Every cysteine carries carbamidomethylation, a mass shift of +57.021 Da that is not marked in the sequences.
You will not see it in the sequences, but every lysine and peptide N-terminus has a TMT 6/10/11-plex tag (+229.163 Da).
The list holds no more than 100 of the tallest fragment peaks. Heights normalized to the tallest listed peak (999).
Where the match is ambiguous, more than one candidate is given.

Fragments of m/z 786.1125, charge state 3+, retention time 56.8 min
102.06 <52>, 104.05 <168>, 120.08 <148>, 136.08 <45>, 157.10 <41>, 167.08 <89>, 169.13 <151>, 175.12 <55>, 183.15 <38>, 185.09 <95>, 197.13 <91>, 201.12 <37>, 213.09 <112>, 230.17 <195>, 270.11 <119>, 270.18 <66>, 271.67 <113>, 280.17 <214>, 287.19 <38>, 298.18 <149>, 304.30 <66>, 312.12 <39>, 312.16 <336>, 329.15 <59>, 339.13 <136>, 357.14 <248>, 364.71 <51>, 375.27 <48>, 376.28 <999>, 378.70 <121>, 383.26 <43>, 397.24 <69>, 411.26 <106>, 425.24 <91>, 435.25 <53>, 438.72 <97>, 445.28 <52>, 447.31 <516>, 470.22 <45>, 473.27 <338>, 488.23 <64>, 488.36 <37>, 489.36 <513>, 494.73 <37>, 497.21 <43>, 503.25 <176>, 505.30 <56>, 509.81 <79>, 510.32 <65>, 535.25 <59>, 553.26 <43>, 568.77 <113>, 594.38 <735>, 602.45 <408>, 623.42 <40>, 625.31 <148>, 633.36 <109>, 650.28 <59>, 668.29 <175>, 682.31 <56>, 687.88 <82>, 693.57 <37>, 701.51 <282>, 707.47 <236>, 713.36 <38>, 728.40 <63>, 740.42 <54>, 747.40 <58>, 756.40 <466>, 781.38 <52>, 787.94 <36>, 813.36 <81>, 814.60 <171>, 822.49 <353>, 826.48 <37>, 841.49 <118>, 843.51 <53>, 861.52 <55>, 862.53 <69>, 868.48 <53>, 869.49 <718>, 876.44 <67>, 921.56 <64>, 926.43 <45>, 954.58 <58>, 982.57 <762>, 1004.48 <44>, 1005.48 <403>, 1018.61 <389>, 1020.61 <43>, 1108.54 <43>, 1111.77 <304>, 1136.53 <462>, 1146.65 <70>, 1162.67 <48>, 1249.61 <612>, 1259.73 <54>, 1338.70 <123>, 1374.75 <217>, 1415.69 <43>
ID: GWPWLLPDGSPVDIFAK (0.99)
Elemental formula: C109[13C]8H172N22[15N]2O27; Theoretical neutral mass: 2355.3033 Da; Precursor mass error: +5.3 ppm; Matched intensity: 53%; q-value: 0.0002; Taxon: Rattus norvegicus
Ions assigned:
- 120.08: F immonium
- 157.10: internal SP-CO
- 167.08: internal SP-H2O
- 169.13: internal PV-CO
- 185.09: internal SP
- 197.13: internal PV
- 213.09: internal PD
- 230.17: intact tag
- 270.11: internal PDG
- 287.19: b1+
- 312.16: internal PVD
- 357.14: internal PDGS
- 376.28: y1+
- 425.24: internal PVDI
- 445.28: a2+
- 447.31: y2+
- 473.27: b2+
- 509.81: y7++
- 553.26: internal PDGSPV
- 594.38: y3+
- 687.88: y11++
- 707.47: y4+
- 756.40: b4+
- 822.49: y5+
- 841.49: a5+
- 869.49: b5+
- 921.56: y6+
- 954.58: a6+
- 982.57: b6+
- 1018.61: y7+
- 1162.67: y9+
- 1338.70: b10+
- 1374.75: y11+

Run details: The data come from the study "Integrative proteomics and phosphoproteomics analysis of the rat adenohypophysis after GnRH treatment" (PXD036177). Organism: Rattus norvegicus. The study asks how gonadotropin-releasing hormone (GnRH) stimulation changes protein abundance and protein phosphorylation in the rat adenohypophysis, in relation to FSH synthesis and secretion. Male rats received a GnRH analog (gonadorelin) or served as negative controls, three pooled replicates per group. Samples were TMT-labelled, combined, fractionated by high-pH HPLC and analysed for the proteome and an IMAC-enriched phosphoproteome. Sample conditions: material: adenohypophysis; multiplexed conditions: negative control and GnRH (gonadorelin) treated. The enzyme used for digestion was trypsin. Instrument and fragmentation method: Q Exactive HF, HCD.